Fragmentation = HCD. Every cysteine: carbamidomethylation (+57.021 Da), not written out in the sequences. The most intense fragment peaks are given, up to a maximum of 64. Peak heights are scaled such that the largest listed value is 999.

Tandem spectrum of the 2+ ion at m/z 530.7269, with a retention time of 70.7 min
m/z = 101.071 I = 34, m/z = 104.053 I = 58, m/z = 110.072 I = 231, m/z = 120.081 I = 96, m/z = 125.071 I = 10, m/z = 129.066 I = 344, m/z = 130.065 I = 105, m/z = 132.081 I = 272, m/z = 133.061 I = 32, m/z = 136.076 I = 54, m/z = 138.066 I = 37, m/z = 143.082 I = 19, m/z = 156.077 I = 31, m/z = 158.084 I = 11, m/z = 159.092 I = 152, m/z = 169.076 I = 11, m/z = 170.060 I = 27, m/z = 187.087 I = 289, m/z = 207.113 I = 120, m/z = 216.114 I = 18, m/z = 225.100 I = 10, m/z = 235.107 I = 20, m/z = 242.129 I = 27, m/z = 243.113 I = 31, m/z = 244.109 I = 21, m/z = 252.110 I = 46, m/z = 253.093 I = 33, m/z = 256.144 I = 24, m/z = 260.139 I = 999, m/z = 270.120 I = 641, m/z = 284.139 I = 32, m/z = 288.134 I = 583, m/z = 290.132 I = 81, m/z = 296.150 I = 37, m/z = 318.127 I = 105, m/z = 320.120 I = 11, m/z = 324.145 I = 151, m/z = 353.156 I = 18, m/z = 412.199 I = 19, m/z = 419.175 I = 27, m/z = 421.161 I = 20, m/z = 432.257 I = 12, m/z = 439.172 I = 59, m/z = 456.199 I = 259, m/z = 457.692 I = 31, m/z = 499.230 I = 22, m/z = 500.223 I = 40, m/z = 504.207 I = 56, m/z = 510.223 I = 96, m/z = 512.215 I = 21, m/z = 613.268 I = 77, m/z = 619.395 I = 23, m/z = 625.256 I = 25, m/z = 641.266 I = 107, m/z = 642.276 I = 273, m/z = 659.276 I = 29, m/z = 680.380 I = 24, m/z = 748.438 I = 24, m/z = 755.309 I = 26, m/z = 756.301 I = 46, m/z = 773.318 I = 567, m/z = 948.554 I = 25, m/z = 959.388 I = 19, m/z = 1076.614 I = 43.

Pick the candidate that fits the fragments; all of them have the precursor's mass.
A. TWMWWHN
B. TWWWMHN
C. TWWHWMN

TWMWWHN, option A. Totals of matched b and y ions: 7 for A, 5 for B and 4 for C.

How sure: 99%
Fragment annotation: 133.06 -> y1, 270.12 -> y2, 456.20 -> y3, 642.28 -> y4, 773.32 -> y5, 288.13 -> b2, 419.18 -> b3, 252.11 -> y2-H2O, 253.09 -> y2-NH3, 439.17 -> y3-NH3, 625.26 -> y4-NH3, 260.14 -> a2, 290.13 -> int. WM-CO, 296.15 -> int. WH-CO, 318.13 -> int. WM, 324.15 -> int. WH, 504.21 -> int. WMW, 510.22 -> int. WWH, 641.27 -> int. MWWH, 104.05 -> Imm-M, 110.07 -> Imm-H, 159.09 -> Imm-W